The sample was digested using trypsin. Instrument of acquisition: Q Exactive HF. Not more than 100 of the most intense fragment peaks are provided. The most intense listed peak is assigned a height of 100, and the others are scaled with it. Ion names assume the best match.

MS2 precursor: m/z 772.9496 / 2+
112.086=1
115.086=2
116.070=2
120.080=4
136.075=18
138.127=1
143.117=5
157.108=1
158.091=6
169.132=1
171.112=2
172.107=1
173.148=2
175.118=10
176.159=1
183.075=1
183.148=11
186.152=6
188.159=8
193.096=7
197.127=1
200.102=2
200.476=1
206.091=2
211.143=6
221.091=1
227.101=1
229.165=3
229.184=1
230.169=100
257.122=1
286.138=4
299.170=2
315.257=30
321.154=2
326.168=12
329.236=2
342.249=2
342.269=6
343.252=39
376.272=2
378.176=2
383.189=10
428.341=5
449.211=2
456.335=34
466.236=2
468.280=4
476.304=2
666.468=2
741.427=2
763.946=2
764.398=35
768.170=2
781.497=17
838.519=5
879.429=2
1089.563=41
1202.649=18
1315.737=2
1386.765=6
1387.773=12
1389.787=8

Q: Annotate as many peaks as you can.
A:
175.118  y1
466.236  y4
764.398  y7
879.429  y8
1089.563  y10
1202.649  y11
343.252  b1
456.335  b2
666.468  b4
781.497  b5
838.519  b6
157.108  y1-H2O
158.091  y1-NH3
321.154  y2-NH3
378.176  y3-NH3
449.211  y4-NH3
315.257  a1
428.341  a2
763.946  precursor-H2O^2+
143.117  internal GL-CO
171.112  internal GL
172.107  internal QA-CO
183.148  internal LP-CO
193.096  internal GY-CO
200.102  internal QA
211.143  internal LP
221.091  internal GY
257.122  internal QAG
286.138  internal LDG
299.170  internal GLQ
326.168  internal PLD
383.189  internal PLDG
112.086  Imm-R-NH3
136.075  Imm-Y
230.169  tag ion

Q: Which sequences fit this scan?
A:
  [+229.1629]-ILPLDGLQAGYR (very strong)

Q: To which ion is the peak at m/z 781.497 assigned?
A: m/z 781.497, ion b5, the first 5 residues (ILPLD), charge 1+.

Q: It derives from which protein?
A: 1-phosphatidylinositol 4,5-bisphosphate phosphodiesterase beta-4 (Plcb4, Q9QW07, Rattus norvegicus), residues 786 to 797; number of other genes with the same peptide: 2.

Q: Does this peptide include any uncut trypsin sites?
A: Missed cleavages: none.